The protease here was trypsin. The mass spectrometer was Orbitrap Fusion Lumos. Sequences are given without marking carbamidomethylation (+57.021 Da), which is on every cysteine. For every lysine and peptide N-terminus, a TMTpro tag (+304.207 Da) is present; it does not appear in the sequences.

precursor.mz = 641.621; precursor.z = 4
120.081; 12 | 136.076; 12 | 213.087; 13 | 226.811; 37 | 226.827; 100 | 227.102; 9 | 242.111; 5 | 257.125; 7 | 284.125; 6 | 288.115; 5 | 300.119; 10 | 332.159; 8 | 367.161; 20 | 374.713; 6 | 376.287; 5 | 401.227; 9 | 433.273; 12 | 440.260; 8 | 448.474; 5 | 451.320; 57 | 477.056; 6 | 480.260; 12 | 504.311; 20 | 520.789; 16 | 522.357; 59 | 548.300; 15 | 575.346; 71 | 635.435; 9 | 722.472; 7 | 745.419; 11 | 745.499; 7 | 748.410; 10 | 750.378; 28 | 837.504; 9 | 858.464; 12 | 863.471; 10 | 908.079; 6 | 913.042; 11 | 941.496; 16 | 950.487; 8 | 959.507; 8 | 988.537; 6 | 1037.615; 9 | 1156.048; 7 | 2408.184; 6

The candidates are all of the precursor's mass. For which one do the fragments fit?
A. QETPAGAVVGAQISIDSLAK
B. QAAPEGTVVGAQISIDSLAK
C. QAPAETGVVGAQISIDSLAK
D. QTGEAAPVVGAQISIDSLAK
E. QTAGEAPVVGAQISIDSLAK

(B)
Compare the matched b and y ions: 8 for A, 11 for B, 9 for C, 8 for D and 8 for E.

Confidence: 99%
Ions assigned: {"575.346": "b(3)", "522.357": "y(2)", "451.320": "y(1)", "504.311": "b(2)", "941.496": "b(7)-H2O", "433.273": "b(1)", "858.464": "b(6)", "1037.615": "y(7)", "837.504": "y(5)", "635.435": "y(3)", "959.507": "b(7)", "257.125": "GAQ internal", "722.472": "y(4)", "284.125": "PEG internal"}